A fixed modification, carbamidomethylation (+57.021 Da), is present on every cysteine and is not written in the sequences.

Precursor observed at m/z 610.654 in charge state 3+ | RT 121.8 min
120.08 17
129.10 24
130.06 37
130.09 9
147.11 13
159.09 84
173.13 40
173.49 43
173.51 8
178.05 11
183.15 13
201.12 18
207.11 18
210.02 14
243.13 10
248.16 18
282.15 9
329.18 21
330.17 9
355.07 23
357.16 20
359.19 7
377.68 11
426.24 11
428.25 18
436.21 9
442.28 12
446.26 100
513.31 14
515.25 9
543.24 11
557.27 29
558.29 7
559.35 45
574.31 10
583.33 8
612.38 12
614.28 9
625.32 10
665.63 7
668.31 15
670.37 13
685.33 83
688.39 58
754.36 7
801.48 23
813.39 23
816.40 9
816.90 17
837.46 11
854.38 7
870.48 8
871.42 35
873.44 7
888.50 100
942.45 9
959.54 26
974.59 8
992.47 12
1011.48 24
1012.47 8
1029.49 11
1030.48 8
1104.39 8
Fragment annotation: 147.11 y1, 248.16 y2, 446.26 y4, 559.35 y5, 688.39 y6, 801.48 y7, 888.50 y8, 959.54 y9, 329.18 b3, 426.24 b4, 557.27 b5, 685.33 b6, 871.42 b7, 436.21 b7++, 942.45 b8, 1029.49 b9, 515.25 b9++, 129.10 y1-H2O, 130.09 y1-NH3, 428.25 y4-H2O, 670.37 y6-H2O, 668.31 b6-NH3, 854.38 b7-NH3, 1011.48 b9-H2O, 1012.47 b9-NH3, 173.13 int SL-CO, 201.12 int SL, 243.13 int LE, 330.17 int SLE, 357.16 int PMQ, 543.24 int PMQW, 614.28 int PMQWA, 159.09 imm(W)
Proposed peptides:
* KAEPMQWASLELPTTK: high, 99%
Modifications: none; Formula: C82H132N20O25S; Explained intensity: 69%; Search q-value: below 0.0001; Protein: Cysteine and histidine-rich domain-containing protein 1 (Chordc1, Q9D1P4); Protein positions: 306-321; Precursor neutral mass: 1828.940 Da; Order taken from the database: K1-E3, P13-T14

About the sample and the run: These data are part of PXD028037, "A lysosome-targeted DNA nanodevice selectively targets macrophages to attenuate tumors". The material is from Mus musculus. Protease used: trypsin. Instrument: Orbitrap Fusion Lumos (fragmentation by HCD).